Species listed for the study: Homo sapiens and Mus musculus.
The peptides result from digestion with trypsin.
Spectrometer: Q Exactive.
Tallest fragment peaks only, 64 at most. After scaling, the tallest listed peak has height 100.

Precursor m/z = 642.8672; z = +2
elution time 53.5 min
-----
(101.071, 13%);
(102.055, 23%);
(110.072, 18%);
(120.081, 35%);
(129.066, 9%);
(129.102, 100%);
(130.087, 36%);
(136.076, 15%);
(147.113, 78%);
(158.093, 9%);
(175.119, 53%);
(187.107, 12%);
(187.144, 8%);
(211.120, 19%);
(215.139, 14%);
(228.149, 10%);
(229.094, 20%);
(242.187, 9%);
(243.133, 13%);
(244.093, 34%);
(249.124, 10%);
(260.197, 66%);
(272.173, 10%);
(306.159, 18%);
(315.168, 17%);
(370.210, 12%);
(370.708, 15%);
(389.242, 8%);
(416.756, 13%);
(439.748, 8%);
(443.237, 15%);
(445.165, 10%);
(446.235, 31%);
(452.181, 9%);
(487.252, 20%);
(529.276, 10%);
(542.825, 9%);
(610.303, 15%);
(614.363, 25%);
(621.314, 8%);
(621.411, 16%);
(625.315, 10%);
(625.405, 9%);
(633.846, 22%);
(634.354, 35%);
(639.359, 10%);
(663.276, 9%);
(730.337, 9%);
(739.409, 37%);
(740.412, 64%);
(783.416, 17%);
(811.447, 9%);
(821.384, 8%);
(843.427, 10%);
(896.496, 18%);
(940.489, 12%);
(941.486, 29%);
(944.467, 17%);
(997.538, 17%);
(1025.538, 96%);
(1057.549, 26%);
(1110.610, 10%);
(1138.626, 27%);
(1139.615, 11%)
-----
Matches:
1. RGTQPVGSLELK | 0.99
Mods: none
Mass error: +0.1 ppm
Explained intensity: 42%
Residues whose order the peaks leave open: R1-Q4, P5-V6, G7-S8
What each peak is: 101.071 [imm Q], 102.055 [imm E], 129.102 [y1-18], 130.087 [y1-17], 147.113 [y1], 242.187 [y2-18], 260.197 [y2], 389.242 [y3], 439.748 [b9-18^2+], 443.237 [b4], 634.354 [precursor-17^2+], 639.359 [b6], 783.416 [b8], 896.496 [b9], 997.538 [a10], 1025.538 [b10], 1110.610 [y11-18], 1138.626 [b11]
Another precursor seems to contribute: NNLTLDQPQDK (2+, m/z 643.32): 229.094 [b2], 487.252 [y4], 730.337 [y6], 843.427 [y7], 944.467 [y8], 1057.549 [y9]